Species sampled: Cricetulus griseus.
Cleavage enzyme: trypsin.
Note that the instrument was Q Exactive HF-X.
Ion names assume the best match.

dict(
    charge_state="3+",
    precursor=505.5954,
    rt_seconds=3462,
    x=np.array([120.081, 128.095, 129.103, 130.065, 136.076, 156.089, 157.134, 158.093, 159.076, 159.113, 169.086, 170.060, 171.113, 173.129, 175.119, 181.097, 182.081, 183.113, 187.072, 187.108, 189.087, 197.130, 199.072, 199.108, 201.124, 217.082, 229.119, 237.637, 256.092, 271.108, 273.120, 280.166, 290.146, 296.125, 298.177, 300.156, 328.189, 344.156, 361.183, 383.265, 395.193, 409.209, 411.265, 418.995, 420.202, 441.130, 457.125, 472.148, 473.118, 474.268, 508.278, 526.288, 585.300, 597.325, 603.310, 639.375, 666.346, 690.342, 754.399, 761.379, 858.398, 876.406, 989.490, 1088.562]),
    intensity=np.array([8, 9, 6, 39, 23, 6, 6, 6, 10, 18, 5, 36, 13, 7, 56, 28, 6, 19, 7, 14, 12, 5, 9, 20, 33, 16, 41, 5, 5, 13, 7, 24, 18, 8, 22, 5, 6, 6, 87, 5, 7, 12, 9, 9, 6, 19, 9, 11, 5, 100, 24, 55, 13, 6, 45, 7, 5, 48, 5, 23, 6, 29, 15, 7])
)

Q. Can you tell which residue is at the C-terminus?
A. Residue: arginine (R).

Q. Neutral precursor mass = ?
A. Evaluating 3 × (m/z − 1.00728) gives 1513.764 Da.

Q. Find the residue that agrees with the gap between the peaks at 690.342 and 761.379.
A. gap=71.037; residue=alanine (A); residue mass=71.037

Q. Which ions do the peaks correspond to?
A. 175.119 y1, 290.146 y2, 361.183 y3, 181.097 y3++, 474.268 y4, 237.637 y4++, 603.310 y5, 690.342 y6, 761.379 y7, 876.406 y8, 989.490 y9, 1088.562 y10, 229.119 b2, 526.288 b5, 639.375 b6, 754.399 b7, 158.093 y1-NH3, 273.120 y2-NH3, 344.156 y3-NH3, 585.300 y5-H2O, 858.398 y8-H2O, 409.209 b4-H2O, 508.278 b5-H2O, 201.124 a2, 298.177 a3, 159.076 int(AS), 171.113 int(PT-CO), 187.072 int(DA), 189.087 int(SE-CO), 199.072 int(SE-H2O), 199.108 int(PT), 217.082 int(SE), 300.156 int(LDA), 328.189 int(VLD), 597.325 int(PTVLDA)

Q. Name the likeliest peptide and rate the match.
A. LDPTVLDASELAN[Deamidated]R - firm, 99%

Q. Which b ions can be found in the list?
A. b2, b5, b6 and b7.

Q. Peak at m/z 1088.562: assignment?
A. m/z 1088.562 is assigned as y10, that is, the last 10 residues (VLDASELANR), charge 1+.

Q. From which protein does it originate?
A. Chondroitin sulfate proteoglycan 4 (Cspg4, A0A9J7JMH9), residues 2064 to 2077 (not unique: other genes encoding it, 2).

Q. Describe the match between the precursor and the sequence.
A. The m/z should be 505.5947 in theory, so the error is +1.3 ppm.